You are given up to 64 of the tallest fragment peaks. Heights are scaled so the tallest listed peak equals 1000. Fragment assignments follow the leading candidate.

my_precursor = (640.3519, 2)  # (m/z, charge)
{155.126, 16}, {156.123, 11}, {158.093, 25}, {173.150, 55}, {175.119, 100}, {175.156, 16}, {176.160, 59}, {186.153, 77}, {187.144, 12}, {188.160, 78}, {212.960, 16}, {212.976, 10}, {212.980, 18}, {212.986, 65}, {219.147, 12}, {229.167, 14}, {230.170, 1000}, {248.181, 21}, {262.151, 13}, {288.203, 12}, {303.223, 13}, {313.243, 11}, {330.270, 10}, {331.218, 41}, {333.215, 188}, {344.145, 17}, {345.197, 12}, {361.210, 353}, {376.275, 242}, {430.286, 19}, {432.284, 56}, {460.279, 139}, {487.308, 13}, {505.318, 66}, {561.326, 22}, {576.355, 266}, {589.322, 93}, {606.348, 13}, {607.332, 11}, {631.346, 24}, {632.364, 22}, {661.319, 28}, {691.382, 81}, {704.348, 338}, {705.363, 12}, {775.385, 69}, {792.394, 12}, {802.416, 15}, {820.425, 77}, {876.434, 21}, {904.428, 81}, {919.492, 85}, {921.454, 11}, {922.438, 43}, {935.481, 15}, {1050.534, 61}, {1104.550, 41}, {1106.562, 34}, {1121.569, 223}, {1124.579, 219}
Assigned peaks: 376.275 = y1 +K(tmt), 505.318 = y2 +E, 576.355 = y3 +A, 691.382 = y4 +D, 820.425 = y5 +Q(deam), 919.492 = y6 +V, 361.210 = b1 +(tmt)-M, 460.279 = b2 +V, 589.322 = b3 +Q(deam), 704.348 = b4 +D, 775.385 = b5 +A, 904.428 = b6 +E, 487.308 = y2-18, 802.416 = y5-18, 333.215 = a1, 432.284 = a2, 561.326 = a3, 876.434 = a6, 631.346 = prec-18^2+, 344.145 = int(VQ(deam)D), 230.170 = intact tag
Likeliest peptide: (tmt)-MVQ(deam)DAEK(tmt) (99%)
Modifications: a TMT 6/10/11-plex tag on the N-terminus, deamidation on Q3 and a TMT 6/10/11-plex tag on K7; Calculated monoisotopic mass: 1278.6895 Da; Precursor error: -0.2 ppm; Matched intensity: 69%; Bonds covered: 6 of 6; From protein: Heat shock 70 kDa protein cognate 4 (hsp70, I1W2D1); Protein positions: 518-524; Observed mass: 1278.689 Da; Order not shown by the fragments: none

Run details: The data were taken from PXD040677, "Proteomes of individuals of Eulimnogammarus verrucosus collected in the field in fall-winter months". The sample was prepared from Eulimnogammarus verrucosus. Recorded for this sample: material: whole body; setting: lake littoral, field collected. The proteins were cleaved with trypsin. Spectra from Q Exactive HF. Peaks come from MaxQuant's processed lists, in which most multiply charged fragments are given as 1+.